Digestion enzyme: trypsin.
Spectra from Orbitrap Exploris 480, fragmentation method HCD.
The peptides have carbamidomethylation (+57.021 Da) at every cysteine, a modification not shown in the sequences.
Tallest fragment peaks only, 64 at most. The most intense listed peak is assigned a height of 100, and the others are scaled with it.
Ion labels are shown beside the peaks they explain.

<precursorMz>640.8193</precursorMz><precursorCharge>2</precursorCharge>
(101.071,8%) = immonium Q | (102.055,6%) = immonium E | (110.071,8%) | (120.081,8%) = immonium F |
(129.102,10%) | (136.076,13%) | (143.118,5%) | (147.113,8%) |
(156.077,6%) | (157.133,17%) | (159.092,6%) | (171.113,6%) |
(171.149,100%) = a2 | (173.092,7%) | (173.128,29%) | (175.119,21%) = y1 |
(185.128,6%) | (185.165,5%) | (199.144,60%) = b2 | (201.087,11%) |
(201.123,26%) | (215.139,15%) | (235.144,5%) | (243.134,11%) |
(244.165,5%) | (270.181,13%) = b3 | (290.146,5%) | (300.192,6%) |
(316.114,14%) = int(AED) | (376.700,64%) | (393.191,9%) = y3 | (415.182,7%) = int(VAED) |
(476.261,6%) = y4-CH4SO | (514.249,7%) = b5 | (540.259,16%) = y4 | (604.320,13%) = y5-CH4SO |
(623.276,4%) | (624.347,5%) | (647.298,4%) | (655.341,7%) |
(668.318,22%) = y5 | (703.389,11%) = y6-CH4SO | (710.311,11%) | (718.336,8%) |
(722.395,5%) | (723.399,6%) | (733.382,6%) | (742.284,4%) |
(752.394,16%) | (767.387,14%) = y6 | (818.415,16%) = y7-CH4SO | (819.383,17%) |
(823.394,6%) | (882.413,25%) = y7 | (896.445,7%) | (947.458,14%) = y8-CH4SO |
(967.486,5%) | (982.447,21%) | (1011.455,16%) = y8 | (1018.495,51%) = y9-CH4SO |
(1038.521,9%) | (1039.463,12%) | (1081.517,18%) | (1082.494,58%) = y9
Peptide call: VVAEDVQFAM(ox)R
Reliability: almost certain
Molecular formula: C55H89N15O18S
Calculated monoisotopic mass: 1279.6231 Da
Intensity explained: 54%
Bonds covered: 8 of 10
Precursor neutral mass: 1279.624 Da